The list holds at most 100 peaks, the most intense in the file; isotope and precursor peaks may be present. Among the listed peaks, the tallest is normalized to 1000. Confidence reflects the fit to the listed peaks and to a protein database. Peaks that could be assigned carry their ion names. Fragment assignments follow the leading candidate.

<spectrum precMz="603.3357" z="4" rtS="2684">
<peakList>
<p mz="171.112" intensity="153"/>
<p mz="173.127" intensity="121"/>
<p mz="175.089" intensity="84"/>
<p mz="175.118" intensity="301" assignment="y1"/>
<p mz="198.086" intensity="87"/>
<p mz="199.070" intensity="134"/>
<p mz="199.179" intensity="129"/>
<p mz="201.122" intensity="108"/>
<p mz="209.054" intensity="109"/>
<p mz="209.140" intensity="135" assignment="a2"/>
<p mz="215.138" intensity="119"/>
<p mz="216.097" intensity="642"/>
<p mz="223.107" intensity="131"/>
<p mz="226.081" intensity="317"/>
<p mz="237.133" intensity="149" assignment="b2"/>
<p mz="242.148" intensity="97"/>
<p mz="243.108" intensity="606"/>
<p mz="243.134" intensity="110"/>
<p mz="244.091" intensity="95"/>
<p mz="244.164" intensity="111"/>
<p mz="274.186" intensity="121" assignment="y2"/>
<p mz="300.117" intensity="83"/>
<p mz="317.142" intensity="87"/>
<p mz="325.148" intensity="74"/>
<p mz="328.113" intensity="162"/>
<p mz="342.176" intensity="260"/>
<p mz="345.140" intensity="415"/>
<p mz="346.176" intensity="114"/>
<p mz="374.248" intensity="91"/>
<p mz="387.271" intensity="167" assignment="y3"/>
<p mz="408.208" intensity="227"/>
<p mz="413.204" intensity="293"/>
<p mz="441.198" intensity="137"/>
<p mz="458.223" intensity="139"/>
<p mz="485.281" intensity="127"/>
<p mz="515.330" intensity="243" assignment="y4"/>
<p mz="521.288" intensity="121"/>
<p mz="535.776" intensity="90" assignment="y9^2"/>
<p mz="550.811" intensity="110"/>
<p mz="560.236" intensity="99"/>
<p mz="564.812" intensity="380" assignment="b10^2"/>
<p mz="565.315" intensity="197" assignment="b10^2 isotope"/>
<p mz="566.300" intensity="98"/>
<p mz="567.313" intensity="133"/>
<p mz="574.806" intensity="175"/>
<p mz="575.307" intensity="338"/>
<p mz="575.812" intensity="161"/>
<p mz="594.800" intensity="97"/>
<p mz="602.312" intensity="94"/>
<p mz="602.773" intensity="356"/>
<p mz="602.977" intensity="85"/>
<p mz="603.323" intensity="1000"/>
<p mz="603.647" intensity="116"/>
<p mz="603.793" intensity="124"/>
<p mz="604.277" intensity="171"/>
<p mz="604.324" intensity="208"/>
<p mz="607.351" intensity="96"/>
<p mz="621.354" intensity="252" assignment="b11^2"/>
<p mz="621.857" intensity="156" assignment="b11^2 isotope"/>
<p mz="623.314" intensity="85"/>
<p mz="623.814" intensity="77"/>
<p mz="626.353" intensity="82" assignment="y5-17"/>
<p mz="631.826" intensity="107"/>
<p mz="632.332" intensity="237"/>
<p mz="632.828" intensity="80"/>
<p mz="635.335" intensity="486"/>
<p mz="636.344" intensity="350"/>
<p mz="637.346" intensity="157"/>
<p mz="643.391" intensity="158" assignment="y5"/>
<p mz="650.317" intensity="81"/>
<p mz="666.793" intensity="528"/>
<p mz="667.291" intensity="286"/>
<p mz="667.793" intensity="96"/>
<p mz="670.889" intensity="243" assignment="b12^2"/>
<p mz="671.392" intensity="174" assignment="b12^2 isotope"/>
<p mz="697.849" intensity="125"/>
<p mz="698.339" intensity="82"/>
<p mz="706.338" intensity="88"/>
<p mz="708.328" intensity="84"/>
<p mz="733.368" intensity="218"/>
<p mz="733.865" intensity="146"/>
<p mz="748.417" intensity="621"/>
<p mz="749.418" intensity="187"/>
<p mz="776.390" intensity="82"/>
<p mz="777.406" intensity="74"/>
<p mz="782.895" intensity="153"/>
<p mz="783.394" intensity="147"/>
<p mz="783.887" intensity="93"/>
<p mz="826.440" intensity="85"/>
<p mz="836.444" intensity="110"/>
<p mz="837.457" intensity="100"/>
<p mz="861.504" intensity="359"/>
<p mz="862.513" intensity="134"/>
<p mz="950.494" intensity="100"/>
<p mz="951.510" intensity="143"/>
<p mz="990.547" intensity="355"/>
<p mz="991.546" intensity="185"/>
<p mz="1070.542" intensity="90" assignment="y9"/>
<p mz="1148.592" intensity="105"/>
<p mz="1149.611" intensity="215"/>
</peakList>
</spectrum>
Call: HVVKEVLGEHIVPSDQQQIVR (0.90)
Modifications: none | Elemental formula: C106H176N32O32 | Calculated mass: 2409.3128 Da | Matched intensity: 16% | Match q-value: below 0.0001 | Protein match: Probable RNA-binding protein EIF1AD (EIF1AD, Q8N9N8) | Location: 9-29 | Taxon: Homo sapiens | Precursor neutral mass: 2409.314 Da
Likely also present: TNELINISSSK/2 at m/z 603.32, with 216.097 = b2, 345.140 = b3, 408.208 = y4, 458.223 = b4, 635.335 = y6, 748.417 = y7, 861.504 = y8, 990.547 = y9

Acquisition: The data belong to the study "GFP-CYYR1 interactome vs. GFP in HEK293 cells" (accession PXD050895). Species: Homo sapiens. Conditions of this sample: strain: HEK293; material: cell lysate; extract: GFP-Trap affinity pull-down. The protease used was trypsin. Mass spectrometer Q Exactive HF-X, fragmentation HCD.